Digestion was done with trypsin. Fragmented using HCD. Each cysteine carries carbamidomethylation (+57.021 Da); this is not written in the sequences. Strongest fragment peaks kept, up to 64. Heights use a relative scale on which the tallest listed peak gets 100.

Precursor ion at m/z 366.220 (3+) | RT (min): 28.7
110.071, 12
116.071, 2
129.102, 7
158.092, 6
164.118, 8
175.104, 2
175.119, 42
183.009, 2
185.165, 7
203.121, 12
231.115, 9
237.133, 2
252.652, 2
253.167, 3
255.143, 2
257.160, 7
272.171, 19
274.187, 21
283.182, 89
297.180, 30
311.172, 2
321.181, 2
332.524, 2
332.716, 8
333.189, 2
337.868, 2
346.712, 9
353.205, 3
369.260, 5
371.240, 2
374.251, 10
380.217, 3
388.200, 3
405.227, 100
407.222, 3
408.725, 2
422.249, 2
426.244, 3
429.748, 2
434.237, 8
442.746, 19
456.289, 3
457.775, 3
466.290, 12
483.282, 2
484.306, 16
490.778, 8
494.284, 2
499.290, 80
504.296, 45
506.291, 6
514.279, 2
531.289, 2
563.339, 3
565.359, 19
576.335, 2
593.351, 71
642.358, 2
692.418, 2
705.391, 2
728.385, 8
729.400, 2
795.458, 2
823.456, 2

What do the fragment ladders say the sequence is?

The precursor, m/z 366.220 with charge state 3+, has neutral mass 1095.638 Da.

y ions, from the C-terminus, starting at water plus a proton (19.018):
y1 175.119: +156.101 = R
y2 274.187: +99.068 = V
y3 405.227: +131.040 = M
y4 504.296: +99.069 = V
y6 728.385: +224.089 = a mass that would fit H + S
Final y -> MH+: 368.26 = an open gap

With a proton (1.007) as the starting point, the b ladder from the N-terminus reads:
b 369.260: +368.253 = an open gap
b 456.289: +87.029 = S
b 593.351: +137.062 = H
b 692.418: +99.067 = V
b 823.456: +131.038 = M
Between the last b ion and the whole peptide (MH+ - H2O): 255.18 = a mass that would fit R + V

These singly charged ions give only part of the sequence: [gap 368.253]SHVMVR.

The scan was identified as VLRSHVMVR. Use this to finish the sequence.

368.253 Da is VLR, whose residues add up to 368.254.
Whole peptide: calculated 1095.634 Da, measured 1095.638.

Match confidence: high, 99%
Assigned peaks: 110.071 [imm H], 158.092 [y1-NH3], 175.119 [y1], 185.165 [a2], 203.121 [internal VM-CO], 231.115 [internal VM], 237.133 [internal HV], 252.652 [y4(2+)], 257.160 [y2-NH3], 274.187 [y2], 297.180 [b5(2+)], 321.181 [y5(2+)], 346.712 [b6(2+)], 369.260 [b3], 388.200 [y3-NH3], 405.227 [y3], 434.237 [y7-NH3(2+)], 442.746 [y7(2+)], 456.289 [b4], 490.778 [y8-NH3(2+)], 494.284 [internal LRSH], 499.290 [y8(2+)], 504.296 [y4], 565.359 [a5], 593.351 [b5], 692.418 [b6], 728.385 [y6], 823.456 [b7]